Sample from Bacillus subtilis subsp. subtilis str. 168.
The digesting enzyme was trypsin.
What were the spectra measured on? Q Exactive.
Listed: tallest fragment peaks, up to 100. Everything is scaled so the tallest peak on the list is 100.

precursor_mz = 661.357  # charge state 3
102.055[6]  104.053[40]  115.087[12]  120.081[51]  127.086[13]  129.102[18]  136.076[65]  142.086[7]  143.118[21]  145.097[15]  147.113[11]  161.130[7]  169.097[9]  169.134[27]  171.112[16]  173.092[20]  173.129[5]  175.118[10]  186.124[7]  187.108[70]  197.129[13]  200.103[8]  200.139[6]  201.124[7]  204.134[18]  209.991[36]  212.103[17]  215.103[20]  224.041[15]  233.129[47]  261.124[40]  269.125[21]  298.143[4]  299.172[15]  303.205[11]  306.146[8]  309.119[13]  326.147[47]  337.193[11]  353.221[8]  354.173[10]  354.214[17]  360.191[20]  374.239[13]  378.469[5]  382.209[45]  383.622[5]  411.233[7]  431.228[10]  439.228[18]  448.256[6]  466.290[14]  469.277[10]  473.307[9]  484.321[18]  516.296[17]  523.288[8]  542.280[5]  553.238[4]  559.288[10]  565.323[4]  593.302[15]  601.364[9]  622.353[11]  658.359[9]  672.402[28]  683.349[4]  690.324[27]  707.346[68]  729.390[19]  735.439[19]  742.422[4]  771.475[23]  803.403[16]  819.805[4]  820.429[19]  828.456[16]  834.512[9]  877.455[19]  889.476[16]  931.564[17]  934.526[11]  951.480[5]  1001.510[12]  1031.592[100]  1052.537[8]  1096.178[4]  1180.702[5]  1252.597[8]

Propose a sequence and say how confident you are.
PNGIPNNLMPYVAQVAVGK
Reliability: very high

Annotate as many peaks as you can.
1031.592 = y10 | 187.108 = y2-NH3 | 707.346 = b7 | 136.076 = imm(Y) | 233.129 = internal PY-CO | 326.147 = internal PNN | 382.209 = b4 | 104.053 = imm(M) | 261.124 = internal PY | 672.402 = y7 | 690.324 = b7-NH3 | 771.475 = y8 | 269.125 = b3 | 143.118 = internal GI-CO | 360.191 = internal PYV | 820.429 = b8 | 877.455 = y17-NH3++ | 204.134 = y2 | 129.102 = y1-H2O | 439.228 = internal IPNN | 354.214 = a4 | 212.103 = b2 | 516.296 = y10++ | 803.403 = b8-NH3 | 171.112 = internal GI | 299.172 = internal VAQ | 593.302 = b6 | 374.239 = y4 | 147.113 = y1 | 934.526 = y9 | 303.205 = y3 | 431.228 = internal PYVA | 559.288 = internal PYVAQ | 658.359 = internal PYVAQV | 601.364 = y6 | 473.307 = y5 | 200.103 = internal AQ | 186.124 = y2-H2O | 951.480 = b9

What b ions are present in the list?
b2, b3, b4, b6, b7, b8 and b9.